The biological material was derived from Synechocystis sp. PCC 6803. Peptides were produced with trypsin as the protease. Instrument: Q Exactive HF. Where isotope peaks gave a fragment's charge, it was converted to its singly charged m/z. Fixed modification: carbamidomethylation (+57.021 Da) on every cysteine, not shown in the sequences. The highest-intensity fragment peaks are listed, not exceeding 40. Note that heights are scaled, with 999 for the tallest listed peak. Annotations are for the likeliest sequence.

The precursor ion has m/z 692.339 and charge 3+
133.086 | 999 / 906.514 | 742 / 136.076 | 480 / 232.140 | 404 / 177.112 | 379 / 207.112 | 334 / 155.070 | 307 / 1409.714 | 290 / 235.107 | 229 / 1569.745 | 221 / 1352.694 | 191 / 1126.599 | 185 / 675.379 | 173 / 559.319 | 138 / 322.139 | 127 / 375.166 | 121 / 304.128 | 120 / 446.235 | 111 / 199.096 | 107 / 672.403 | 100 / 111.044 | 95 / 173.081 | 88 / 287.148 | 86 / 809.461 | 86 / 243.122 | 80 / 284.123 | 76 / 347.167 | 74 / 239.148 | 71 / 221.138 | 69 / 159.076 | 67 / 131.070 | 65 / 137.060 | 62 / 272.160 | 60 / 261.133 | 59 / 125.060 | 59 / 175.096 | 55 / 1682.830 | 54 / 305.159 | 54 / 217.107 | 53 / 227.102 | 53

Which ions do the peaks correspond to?
136.076 (imm(Y)), 159.076 (int AS), 207.112 (a2), 227.102 (int PE), 232.140 (y2), 235.107 (b2), 272.160 (int SAL), 284.123 (int GPE), 304.128 (b3-18), 322.139 (b3), 347.167 (y3), 375.166 (b4-18), 446.235 (y4), 559.319 (y5), 672.403 (y6), 675.379 (int PHLIVD), 809.461 (y7), 906.514 (y8), 1126.599 (y10), 1352.694 (y12), 1409.714 (y13), 1569.745 (y14), 1682.830 (y15)

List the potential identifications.
1) YASALCGPEGYPHLIVDGR (high)

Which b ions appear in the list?
b2 and b3.

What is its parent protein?
Photosystem I reaction center subunit III (psaF, P29256), residues 62 to 80.

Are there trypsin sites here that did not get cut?
No missed sites.